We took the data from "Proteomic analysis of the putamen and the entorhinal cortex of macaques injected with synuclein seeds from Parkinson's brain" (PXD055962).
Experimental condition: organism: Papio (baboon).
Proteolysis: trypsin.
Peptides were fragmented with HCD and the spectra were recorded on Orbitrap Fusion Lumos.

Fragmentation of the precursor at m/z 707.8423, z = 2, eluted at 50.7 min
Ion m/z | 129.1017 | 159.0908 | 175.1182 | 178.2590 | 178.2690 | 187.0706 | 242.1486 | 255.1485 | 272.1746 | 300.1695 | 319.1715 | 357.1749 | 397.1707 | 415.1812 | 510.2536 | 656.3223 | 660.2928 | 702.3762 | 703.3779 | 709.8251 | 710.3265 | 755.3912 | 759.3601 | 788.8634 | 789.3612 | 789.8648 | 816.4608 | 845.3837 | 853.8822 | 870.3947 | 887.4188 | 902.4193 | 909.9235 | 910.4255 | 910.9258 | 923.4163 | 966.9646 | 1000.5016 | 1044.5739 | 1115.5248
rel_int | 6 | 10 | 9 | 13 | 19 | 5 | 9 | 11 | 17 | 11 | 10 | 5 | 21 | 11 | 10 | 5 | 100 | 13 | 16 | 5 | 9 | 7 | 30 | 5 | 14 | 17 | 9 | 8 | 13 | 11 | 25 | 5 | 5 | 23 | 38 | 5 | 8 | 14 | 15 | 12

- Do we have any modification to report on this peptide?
  None to report.

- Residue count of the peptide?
  13 amino acid residues.

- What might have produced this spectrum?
  EGLDLQVPEDSGR [0.99]

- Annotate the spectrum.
  175.1182 y1
187.0706 b2
242.1486 internal LQ
319.1715 y3
357.1749 internal DLQ
397.1707 b4-H2O
415.1812 b4
510.2536 b5-H2O
656.3223 b6
660.2928 y6
755.3912 b7
759.3601 y7
870.3947 y8-NH3
887.4188 y8
1000.5016 y9
1115.5248 y10

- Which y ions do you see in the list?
  y1, y3, y6, y7, y8, y9 and y10.

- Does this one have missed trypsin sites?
  No missed sites.

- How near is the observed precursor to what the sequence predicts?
  Theoretical m/z 707.8441; mass error -2.5 ppm.